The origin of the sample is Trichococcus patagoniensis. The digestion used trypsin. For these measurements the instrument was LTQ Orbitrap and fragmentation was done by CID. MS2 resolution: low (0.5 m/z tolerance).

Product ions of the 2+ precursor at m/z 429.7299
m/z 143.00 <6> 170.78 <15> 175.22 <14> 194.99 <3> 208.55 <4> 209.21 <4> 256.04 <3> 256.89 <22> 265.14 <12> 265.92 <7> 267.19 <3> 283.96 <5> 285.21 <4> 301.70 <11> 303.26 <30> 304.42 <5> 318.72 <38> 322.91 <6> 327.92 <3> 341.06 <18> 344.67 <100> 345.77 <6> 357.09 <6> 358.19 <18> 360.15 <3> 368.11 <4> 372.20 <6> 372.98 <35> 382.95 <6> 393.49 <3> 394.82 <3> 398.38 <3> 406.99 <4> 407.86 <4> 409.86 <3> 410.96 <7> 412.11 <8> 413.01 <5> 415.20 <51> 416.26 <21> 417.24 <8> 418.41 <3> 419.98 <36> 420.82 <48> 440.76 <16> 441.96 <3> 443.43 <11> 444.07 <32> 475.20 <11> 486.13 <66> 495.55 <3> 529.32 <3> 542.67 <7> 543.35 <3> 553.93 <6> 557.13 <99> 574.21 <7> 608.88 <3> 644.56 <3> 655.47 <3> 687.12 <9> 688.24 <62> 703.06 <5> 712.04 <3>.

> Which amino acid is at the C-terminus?
Lysine (K)

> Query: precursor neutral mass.
With 1.00728 as the proton mass, (m/z − 1.00728) × 2 = 857.445 Da.

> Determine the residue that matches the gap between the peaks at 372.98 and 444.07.
For a gap of 71.09, the match is alanine (A), with residue mass 71.04.

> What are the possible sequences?
GLMAAPNGK
Probability correct: 0.99

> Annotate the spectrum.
{"143.00": "a2", "170.78": "b2", "283.96": "b3-H2O", "344.67": "y7^2", "372.98": "b4", "415.20": "y4", "420.82": "parent-H2O^2", "444.07": "b5", "486.13": "y5", "557.13": "y6", "688.24": "y7"}